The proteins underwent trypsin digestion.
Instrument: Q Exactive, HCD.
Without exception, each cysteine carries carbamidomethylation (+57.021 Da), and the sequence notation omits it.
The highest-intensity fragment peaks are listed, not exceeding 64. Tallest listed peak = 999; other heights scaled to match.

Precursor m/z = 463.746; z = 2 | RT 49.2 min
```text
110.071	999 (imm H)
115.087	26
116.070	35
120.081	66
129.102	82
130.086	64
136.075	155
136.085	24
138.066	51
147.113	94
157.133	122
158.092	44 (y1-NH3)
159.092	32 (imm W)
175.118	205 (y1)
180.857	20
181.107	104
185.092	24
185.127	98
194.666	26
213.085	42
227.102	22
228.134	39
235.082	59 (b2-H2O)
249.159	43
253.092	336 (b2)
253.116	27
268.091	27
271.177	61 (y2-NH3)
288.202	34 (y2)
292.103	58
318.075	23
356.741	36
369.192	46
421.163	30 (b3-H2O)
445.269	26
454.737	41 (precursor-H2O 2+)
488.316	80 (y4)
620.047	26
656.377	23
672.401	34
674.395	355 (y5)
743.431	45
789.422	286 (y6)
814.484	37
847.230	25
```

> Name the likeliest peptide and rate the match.
HDWTVLR 99%

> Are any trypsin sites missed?
No missed cleavages.

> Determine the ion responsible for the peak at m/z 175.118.
The peak at m/z 175.118 comes from y1, that is, the last residue (R), charge 1+.

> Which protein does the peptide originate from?
Holocytochrome c-type synthase (DASC09_000370, A0AAV5QD85, Saccharomycopsis crataegensis), residues 197 to 203.

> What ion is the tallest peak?
The peak at m/z 110.071 is imm H: the immonium ion of histidine.